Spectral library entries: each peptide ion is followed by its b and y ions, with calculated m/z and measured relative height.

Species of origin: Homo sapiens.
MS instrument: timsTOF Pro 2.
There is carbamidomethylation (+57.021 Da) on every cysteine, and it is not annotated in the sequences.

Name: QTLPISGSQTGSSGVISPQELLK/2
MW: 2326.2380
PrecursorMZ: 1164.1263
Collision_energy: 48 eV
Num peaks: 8
440.250 870 b4
502.324 999 y4
697.388 699 b7
727.435 811 y6
814.467 770 y7
1170.673 359 y11
1257.705 488 y12
1314.726 452 y13

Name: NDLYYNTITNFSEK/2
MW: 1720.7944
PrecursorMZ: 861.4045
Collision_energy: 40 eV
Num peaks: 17
230.077 999 b2
343.161 802 b3
363.187 375 y3
506.225 874 b4
510.256 728 y4
624.299 430 y5
669.288 407 b5
725.346 858 y6
783.331 282 b6
838.430 159 y7
884.378 205 b7
939.478 372 y8
1053.521 444 y9
1098.510 412 b9
1216.584 375 y10
1379.648 337 y11
1492.732 183 y12

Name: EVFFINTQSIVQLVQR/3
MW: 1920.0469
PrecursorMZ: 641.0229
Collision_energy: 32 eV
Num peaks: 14
376.187 342 b3
402.246 43 y3
515.330 999 y4
523.255 128 b4
636.339 521 b5
643.389 514 y5
699.907 610 y12++
742.457 992 y6
750.382 196 b6
846.975 646 y14++
855.541 628 y7
942.573 392 y8
1066.520 353 b9
1070.632 250 y9